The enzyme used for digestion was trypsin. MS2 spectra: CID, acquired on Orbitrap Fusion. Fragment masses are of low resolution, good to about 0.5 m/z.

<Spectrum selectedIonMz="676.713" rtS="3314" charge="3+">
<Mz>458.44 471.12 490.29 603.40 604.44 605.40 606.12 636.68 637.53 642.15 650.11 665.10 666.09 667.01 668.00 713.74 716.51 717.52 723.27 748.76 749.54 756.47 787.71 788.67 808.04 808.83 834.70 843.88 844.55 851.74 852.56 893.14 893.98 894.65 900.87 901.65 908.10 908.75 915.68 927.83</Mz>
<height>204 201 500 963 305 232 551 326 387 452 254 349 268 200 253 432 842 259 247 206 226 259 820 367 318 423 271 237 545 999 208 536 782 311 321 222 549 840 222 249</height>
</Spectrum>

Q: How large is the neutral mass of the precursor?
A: Neutral mass = 3 × (m/z − 1.00728) = 2027.117 Da.

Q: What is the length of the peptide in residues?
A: The peptide has 18 residues.

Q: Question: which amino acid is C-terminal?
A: R, arginine.

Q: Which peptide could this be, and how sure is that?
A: NVLKEGDEVEAKIISIDR (high, 99%)

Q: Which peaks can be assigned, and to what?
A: y4 at 490.29 | y5 at 603.40 | y6 at 716.51 | y7 at 844.55 | y8 at 915.68 | y8++ at 458.44 | y13++ at 723.27 | y14++ at 787.71 | y15++ at 851.74 | y16++ at 908.10 | b7 at 756.47 | b13++ at 713.74 | b17++ at 927.83 | y5 isotope at 604.44 | y6 isotope at 717.52